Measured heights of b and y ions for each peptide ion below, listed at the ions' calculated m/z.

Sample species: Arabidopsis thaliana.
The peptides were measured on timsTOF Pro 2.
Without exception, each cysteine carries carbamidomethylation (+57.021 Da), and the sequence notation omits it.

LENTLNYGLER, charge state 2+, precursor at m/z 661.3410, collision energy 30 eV
474.267  100 = y4; 243.134  92 = b2
751.373  88 = y6; 864.457  77 = y7
458.225  74 = b4; 1079.548  68 = y9
1208.591  58 = y10; 571.309  54 = b5
637.330  54 = y5; 965.505  37 = y8
357.177  34 = b3

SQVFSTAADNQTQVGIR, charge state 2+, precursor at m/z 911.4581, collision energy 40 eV
792.389  100 = b8; 1172.602  66 = y11
315.166  62 = b3; 1021.458  52 = b10
444.293  51 = y4; 1101.565  44 = y10
915.501  43 = y8; 673.399  42 = y6
801.458  39 = y7; 1360.682  36 = y13
1507.750  24 = y14; 1030.528  22 = y9
462.235  14 = b4; 907.416  13 = b9

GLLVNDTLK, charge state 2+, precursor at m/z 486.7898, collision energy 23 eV
590.314  100 = y5; 802.467  43 = y7
689.383  38 = y6; 476.271  35 = y4
260.197  33 = y2

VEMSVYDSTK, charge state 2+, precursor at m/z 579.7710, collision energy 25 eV
930.424  100 = y8; 335.193  99 = y3
1059.466  78 = y9; 360.159  72 = b3
712.351  62 = y6; 799.383  45 = y7
613.283  36 = y5

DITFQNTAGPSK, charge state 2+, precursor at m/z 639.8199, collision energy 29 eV
234.145  100 = y2; 459.256  74 = y5
331.198  70 = y3; 1050.521  69 = y10
802.405  64 = y8; 560.304  54 = y6
388.219  50 = y4; 949.474  39 = y9
948.442  30 = b9; 674.347  20 = y7
330.166  18 = b3

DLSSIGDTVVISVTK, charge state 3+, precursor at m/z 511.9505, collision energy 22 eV
547.345  100 = y5; 745.482  93 = y7
646.413  91 = y6; 434.261  88 = y4
566.335  87 = y11^2+; 516.266  84 = b5
789.362  66 = b8; 688.315  65 = b7
888.431  45 = b9; 961.556  45 = y9
846.529  37 = y8; 1018.578  32 = y10

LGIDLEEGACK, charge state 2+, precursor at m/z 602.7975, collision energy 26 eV
284.197  100 = b3; 806.371  93 = y7
564.245  87 = y5; 693.287  79 = y6
921.398  73 = y8; 399.224  45 = b4
1091.504  26 = y10

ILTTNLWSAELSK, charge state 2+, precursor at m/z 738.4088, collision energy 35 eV
820.420  100 = y7; 1148.595  85 = y10
547.309  84 = y5; 656.398  81 = b6
634.341  73 = y6; 933.504  73 = y8
1047.547  56 = y9; 842.477  46 = b7
1249.642  18 = y11

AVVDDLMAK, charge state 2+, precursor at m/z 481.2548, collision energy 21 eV
349.190  100 = y3; 692.328  95 = y6
577.301  87 = y5; 791.397  79 = y7
462.274  74 = y4

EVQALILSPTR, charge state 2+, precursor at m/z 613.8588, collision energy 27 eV
541.298  100 = b5; 686.420  97 = y6
573.336  91 = y5; 654.382  70 = b6
870.541  69 = y8; 799.504  60 = y7
854.498  57 = b8; 428.214  54 = b4
998.599  43 = y9; 373.219  34 = y3
460.251  32 = y4; 357.177  28 = b3
767.466  27 = b7

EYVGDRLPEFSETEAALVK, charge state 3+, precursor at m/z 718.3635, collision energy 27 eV
392.182  100 = b3; 430.302  73 = y4
660.838  61 = y12^2+; 630.382  52 = y6
860.472  49 = y8; 833.415  44 = b7
731.430  42 = y7; 881.455  41 = y16^2+
293.113  37 = b2; 1094.573  33 = y10
720.331  29 = b6; 947.504  29 = y9
501.340  26 = y5

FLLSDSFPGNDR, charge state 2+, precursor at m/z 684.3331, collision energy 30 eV
994.422  100 = y9; 558.263  90 = y5
1107.506  80 = y10; 663.335  78 = b6
792.363  71 = y7; 261.160  64 = b2
705.331  41 = y6; 907.390  11 = y8

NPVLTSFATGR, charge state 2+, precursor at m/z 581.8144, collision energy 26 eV
739.373  100 = y7; 311.171  79 = b3
404.225  63 = y4; 424.255  61 = b4
830.441  58 = b8; 551.294  56 = y5
525.303  50 = b5; 852.457  49 = y8
951.526  45 = y9; 638.326  26 = y6

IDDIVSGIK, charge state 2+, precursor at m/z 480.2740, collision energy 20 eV
846.457  100 = y8; 731.430  90 = y7
503.319  38 = y5; 616.403  32 = y6
344.145  17 = b3